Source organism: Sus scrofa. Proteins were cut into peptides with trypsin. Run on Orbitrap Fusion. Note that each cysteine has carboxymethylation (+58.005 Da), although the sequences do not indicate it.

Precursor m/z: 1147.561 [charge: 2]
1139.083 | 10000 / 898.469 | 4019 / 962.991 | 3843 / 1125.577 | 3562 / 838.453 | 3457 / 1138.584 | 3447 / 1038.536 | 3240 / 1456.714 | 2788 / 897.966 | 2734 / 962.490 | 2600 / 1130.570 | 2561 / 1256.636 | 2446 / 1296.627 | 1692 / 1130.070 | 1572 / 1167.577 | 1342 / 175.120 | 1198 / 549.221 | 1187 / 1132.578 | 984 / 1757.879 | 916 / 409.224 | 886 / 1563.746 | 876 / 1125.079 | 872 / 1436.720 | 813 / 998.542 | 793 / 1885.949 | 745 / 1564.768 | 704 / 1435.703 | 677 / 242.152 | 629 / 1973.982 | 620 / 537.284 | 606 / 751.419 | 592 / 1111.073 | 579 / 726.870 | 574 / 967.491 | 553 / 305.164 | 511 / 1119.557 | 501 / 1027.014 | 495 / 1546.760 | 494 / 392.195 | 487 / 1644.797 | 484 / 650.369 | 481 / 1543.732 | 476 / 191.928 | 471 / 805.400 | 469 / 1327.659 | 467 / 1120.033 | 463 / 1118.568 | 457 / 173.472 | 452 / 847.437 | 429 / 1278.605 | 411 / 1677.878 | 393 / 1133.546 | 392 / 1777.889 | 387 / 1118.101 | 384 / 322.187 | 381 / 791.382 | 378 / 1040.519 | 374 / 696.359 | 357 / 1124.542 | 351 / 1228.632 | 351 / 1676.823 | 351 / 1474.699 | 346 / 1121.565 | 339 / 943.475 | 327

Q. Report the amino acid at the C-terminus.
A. R = arginine.

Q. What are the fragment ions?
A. [(175.120, "y1 +R"), (322.187, "y2 +F"), (409.224, "y3 +S"), (537.284, "y4 +Q"), (650.369, "y5 +L"), (751.419, "y6 +T"), (838.453, "y7 +S"), (967.491, "y8 +E"), (1038.536, "y9 +A"), (1167.577, "y10 +E"), (1296.627, "y11 +E"), (726.870, "y12++ +R"), (847.437, "y14++ +LQ"), (897.966, "y15++ +T"), (962.490, "y16++ +E"), (1027.014, "y17++ +E"), (242.152, "b2 +LQ"), (998.542, "b8"), (1256.636, "b10 +EE"), (1327.659, "b11 +A"), (1456.714, "b12 +E"), (1543.732, "b13 +S"), (1644.797, "b14 +T"), (1757.879, "b15 +L"), (1885.949, "b16 +Q"), (943.475, "b16++"), (305.164, "y2-NH3"), (392.195, "y3-NH3"), (1278.605, "y11-H2O"), (1435.703, "y12-NH3"), (1563.746, "y13-NH3"), (1676.823, "y14-NH3"), (1777.889, "y15-NH3"), (696.359, "b6-H2O"), (1228.632, "a10"), (1138.584, "parent-H2O++"), (1139.083, "parent-NH3++"), (898.469, "y15++ iso1"), (962.991, "y16++ iso1")]

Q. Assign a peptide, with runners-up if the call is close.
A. LQEETLQREEAESTLQSFR, 99%

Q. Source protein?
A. Vimentin (VIM, P02543), residues 189 to 207 (not unique: other genes encoding it, 7).